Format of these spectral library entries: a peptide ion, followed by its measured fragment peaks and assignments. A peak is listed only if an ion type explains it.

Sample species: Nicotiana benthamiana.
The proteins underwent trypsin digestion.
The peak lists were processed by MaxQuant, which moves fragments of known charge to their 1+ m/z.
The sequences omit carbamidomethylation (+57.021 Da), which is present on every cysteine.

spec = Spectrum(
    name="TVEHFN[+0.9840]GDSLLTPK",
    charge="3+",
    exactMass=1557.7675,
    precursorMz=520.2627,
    peaks={102.055: (26, "E immonium"), 110.071: (20, "H immonium"), 120.081: (58, "F immonium"), 129.102: (100, "y(1)-H2O"), 130.086: (16, "y(1)-NH3"), 147.113: (38, "y(1)"), 173.128: (87, "a(2)"), 201.123: (21, "b(2)"), 226.155: (10, "y(2)-H2O"), 244.165: (61, "y(2)"), 345.212: (13, "y(3)"), 440.286: (9, "y(4)-H2O"), 458.296: (11, "y(4)"), 945.488: (13, "y(9)"), 988.401: (9, "b(9)"), 1229.613: (12, "y(11)"), 1340.647: (11, "y(12)-H2O")}
)
Confidence: 95%

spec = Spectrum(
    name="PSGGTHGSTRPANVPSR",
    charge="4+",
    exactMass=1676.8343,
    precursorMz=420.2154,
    peaks={110.071: (32, "H immonium"), 145.061: (4, "int SG"), 157.097: (11, "a(2)"), 158.092: (3, "y(1)-NH3"), 175.119: (30, "y(1)"), 185.092: (5, "b(2)"), 197.129: (4, "int VP"), 269.124: (3, "b(6)++"), 342.178: (3, "y(3)-NH3"), 359.203: (8, "y(3)"), 370.706: (3, "y(7)++"), 460.575: (3, "y(13)+++"), 479.582: (5, "y(14)+++"), 740.402: (10, "y(7)"), 1084.584: (14, "y(10)"), 1141.606: (100, "y(11)"), 1220.575: (5, "b(13)"), 1278.665: (80, "y(12)"), 1436.737: (5, "y(14)"), 1475.747: (6, "y(15)-H2O"), 1493.753: (12, "y(15)"), 1562.777: (14, "y(16)-H2O"), 1580.787: (59, "y(16)")}
)
Confidence: 99%